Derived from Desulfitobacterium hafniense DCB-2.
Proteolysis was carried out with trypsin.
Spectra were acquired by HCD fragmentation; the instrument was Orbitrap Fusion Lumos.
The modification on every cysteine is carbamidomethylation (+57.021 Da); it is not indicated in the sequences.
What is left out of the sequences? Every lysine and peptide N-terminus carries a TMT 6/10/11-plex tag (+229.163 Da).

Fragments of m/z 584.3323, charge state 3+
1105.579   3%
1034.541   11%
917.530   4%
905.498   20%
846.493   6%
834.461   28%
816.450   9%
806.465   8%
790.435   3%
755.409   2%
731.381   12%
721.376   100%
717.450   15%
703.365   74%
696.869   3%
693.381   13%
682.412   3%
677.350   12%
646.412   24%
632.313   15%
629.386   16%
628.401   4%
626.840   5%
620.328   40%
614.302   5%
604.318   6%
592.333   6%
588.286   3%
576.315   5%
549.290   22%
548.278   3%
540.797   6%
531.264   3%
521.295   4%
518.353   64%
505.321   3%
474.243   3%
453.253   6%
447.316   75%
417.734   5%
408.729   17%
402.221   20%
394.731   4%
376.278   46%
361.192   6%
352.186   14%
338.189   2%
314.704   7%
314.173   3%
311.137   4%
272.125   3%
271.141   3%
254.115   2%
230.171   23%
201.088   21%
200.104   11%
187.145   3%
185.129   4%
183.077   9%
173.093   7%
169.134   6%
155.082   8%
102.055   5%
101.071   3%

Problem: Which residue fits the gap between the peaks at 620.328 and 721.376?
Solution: The peaks are 101.048 apart, matching threonine (T) with residue mass 101.048.

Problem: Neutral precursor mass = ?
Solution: The neutral mass is 1749.975 Da, from (m/z − 1.00728) × 3.

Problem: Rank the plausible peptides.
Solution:
* GDFATIAEAQAAK, 99%

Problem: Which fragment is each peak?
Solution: 376.278 is y1 | 447.316 is y2 | 518.353 is y3 | 646.412 is y4 | 717.450 is y5 | 846.493 is y6 | 917.530 is y7 | 402.221 is b2 | 549.290 is b3 | 620.328 is b4 | 721.376 is b5 | 834.461 is b6 | 905.498 is b7 | 1034.541 is b8 | 1105.579 is b9 | 628.401 is y4-H2O | 629.386 is y4-NH3 | 703.365 is b5-H2O | 816.450 is b6-H2O | 521.295 is a3 | 592.333 is a4 | 693.381 is a5 | 806.465 is a6 | 155.082 is internal-AT-H2O | 173.093 is internal-AT | 183.077 is internal-AE-H2O | 185.129 is internal-IA | 200.104 is internal-AQ | 201.088 is internal-AE | 254.115 is internal-AEA-H2O | 271.141 is internal-AQA | 272.125 is internal-AEA | 314.173 is internal-IAE | 101.071 is Q immonium | 102.055 is E immonium | 230.171 is whole tag

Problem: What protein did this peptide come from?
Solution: Large-conductance mechanosensitive channel (mscL, B8FTI4), residues 62 to 74.

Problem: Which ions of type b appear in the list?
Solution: b2, b3, b4, b5, b6, b7, b8 and b9.